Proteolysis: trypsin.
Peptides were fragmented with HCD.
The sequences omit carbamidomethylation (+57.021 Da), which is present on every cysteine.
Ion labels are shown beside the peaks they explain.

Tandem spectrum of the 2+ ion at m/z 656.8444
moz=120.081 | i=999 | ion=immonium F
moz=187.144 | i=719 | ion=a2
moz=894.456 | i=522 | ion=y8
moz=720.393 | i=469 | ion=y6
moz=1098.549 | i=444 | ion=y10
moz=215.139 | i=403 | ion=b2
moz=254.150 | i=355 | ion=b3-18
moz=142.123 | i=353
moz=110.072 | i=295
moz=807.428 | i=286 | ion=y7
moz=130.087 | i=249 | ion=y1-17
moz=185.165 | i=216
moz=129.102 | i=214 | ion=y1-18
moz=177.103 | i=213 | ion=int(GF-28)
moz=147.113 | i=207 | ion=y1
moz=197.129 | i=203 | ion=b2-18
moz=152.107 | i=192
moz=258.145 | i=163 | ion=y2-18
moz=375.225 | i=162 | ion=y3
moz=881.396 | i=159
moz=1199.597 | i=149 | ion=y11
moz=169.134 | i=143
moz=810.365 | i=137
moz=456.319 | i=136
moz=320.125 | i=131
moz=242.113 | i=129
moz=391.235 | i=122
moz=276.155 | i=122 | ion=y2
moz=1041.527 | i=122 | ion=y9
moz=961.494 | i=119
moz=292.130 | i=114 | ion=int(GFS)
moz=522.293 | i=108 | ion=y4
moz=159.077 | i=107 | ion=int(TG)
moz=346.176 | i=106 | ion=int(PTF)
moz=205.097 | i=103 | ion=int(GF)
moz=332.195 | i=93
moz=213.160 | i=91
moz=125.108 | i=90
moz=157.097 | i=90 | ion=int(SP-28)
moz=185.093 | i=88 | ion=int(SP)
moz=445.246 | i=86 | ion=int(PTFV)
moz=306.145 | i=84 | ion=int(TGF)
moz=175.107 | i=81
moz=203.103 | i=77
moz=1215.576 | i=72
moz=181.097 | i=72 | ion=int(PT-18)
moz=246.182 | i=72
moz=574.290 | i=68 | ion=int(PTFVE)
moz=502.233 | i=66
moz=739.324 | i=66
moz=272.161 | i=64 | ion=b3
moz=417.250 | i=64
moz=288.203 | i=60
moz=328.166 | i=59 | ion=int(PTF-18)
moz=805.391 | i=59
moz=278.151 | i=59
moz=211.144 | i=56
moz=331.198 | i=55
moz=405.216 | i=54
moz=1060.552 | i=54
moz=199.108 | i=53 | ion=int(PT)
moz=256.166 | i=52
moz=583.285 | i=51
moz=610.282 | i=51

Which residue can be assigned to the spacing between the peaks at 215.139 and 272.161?
The observed gap, 57.022, agrees with the residue mass of glycine (G), 57.021.

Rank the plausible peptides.
LTGFSSPTFVEK
Estimated probability: 99%
Not ruled out: none in contention

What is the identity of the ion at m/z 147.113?
The ion y1 gives the peak at m/z 147.113; it corresponds to the last residue (K), charge 1+.

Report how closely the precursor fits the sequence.
The computed m/z is 656.8428; the error is therefore +2.4 ppm.

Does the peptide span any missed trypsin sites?
Zero.

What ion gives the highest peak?
m/z 120.081, ion immonium F, the immonium ion of phenylalanine.